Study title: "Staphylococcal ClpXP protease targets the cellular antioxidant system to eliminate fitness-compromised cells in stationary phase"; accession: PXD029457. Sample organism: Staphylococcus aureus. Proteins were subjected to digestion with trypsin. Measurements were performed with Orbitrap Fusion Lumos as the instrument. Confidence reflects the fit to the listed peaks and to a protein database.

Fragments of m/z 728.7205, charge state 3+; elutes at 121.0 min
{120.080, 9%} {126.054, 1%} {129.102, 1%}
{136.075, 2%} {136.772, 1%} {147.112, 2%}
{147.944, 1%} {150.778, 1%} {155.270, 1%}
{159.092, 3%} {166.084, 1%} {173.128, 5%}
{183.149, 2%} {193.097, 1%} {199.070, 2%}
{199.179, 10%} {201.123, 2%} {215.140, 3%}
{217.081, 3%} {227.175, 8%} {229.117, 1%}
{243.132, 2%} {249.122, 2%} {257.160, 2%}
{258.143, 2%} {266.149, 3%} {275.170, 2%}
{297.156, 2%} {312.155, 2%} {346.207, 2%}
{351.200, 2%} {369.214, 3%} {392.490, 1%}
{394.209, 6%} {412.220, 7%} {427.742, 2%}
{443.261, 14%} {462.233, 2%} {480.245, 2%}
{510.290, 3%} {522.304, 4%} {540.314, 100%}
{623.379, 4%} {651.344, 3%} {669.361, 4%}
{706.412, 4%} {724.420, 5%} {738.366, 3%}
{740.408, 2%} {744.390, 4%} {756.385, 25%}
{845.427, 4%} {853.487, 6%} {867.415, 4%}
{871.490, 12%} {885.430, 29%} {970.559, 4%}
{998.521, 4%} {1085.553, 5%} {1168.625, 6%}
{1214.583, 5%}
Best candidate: LLEGPITFVESIESEPPAQK (prob. 99%)
PTMs: none
Molecular formula: C99H158N22O33
Error: +1.6 ppm
Matched intensity: 87%
Bond coverage: 16 of 19
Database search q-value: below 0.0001
Neutral mass: 2183.140 Da
Marked peaks:
{120.080, 9%} [immonium F] {126.054, 1%} [unassigned] {129.102, 1%} [y1-H2O]
{136.075, 2%} [unassigned] {136.772, 1%} [unassigned] {147.112, 2%} [y1]
{147.944, 1%} [unassigned] {150.778, 1%} [unassigned] {155.270, 1%} [unassigned]
{159.092, 3%} [unassigned] {166.084, 1%} [unassigned] {173.128, 5%} [internal SI-CO]
{183.149, 2%} [unassigned] {193.097, 1%} [unassigned] {199.070, 2%} [internal ES-H2O]
{199.179, 10%} [a2] {201.123, 2%} [internal SI] {215.140, 3%} [internal IT]
{217.081, 3%} [internal ES] {227.175, 8%} [b2] {229.117, 1%} [internal VE]
{243.132, 2%} [internal LE] {249.122, 2%} [internal TF] {257.160, 2%} [y2-H2O]
{258.143, 2%} [y2-NH3] {266.149, 3%} [internal PPA] {275.170, 2%} [y2]
{297.156, 2%} [internal PAQ] {312.155, 2%} [unassigned] {346.207, 2%} [y3]
{351.200, 2%} [unassigned] {369.214, 3%} [internal GPIT] {392.490, 1%} [unassigned]
{394.209, 6%} [internal PPAQ] {412.220, 7%} [unassigned] {427.742, 2%} [unassigned]
{443.261, 14%} [y4] {462.233, 2%} [unassigned] {480.245, 2%} [unassigned]
{510.290, 3%} [b5] {522.304, 4%} [unassigned] {540.314, 100%} [y5]
{623.379, 4%} [b6] {651.344, 3%} [y6-H2O] {669.361, 4%} [y6]
{706.412, 4%} [b7-H2O] {724.420, 5%} [b7] {738.366, 3%} [y7-H2O]
{740.408, 2%} [unassigned] {744.390, 4%} [unassigned] {756.385, 25%} [y7]
{845.427, 4%} [unassigned] {853.487, 6%} [b8-H2O] {867.415, 4%} [y8-H2O]
{871.490, 12%} [b8] {885.430, 29%} [y8] {970.559, 4%} [b9]
{998.521, 4%} [y9] {1085.553, 5%} [y10] {1168.625, 6%} [b11-H2O]
{1214.583, 5%} [y11]